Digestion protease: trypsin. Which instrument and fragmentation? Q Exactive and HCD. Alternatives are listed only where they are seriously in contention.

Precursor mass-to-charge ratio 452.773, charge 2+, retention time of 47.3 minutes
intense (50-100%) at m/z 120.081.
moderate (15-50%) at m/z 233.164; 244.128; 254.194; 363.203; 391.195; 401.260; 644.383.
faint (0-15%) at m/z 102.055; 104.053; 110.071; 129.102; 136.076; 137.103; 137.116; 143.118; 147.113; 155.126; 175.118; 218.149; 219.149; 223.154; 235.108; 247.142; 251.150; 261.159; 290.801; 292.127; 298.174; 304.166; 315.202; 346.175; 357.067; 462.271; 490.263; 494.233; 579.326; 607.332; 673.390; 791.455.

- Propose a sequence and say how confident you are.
  - IFSGVFVK[+8.0142] (99%)

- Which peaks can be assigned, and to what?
    120.08 Imm-F
  137.12 y1-H2O+
  155.13 y1+
  219.15 int. VF-CO
  233.16 a2+
  235.11 int. FS
  244.13 int. SGV
  247.14 int. VF
  254.19 y2+
  261.16 b2+
  292.13 int. FSG
  304.17 int. GVF
  391.20 int. FSGV
  401.26 y3+
  644.38 y6+
  791.46 y7+

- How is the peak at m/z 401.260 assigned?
  At m/z 401.260: y3+, corresponding to the last 3 residues (FVK), charge 1+.